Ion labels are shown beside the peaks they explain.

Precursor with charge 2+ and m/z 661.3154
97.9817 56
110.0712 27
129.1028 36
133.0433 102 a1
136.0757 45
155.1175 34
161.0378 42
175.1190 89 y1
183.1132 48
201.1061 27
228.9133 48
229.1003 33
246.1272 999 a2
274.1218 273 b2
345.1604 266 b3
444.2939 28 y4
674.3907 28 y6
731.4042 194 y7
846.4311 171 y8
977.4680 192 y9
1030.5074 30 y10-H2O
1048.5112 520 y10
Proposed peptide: C[+57.0215]IAMDGTEGLVR
Reliability: very high
Mods: carbamidomethylation on C1 | Formula: C53H92N16O19S2 | Error: -0.3 ppm | Matched intensity: 88% | Bonds covered: 7 of 11 | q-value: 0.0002 | Protein match: ATP synthase subunit beta, mitochondrial (atp-2, P46561) | Position in protein: 119-130 | Taxon: Caenorhabditis elegans

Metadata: The sample under study is from Caenorhabditis elegans. Young adult worms sonicated in PTS buffer; biotinylated proteins enriched on streptavidin agarose; reduced, alkylated, trypsin digested, detergent removed, C18 desalted. Sample conditions: material: whole animals, neuronal proteins labelled by TurboID; genotype: pkc-1(nj3) loss of function; pan-neuronal TurboID; time: young adult; extract: streptavidin-enriched proteins, total peptides. Protein digestion was performed with trypsin. Instrument and fragmentation method: Q Exactive HF, HCD.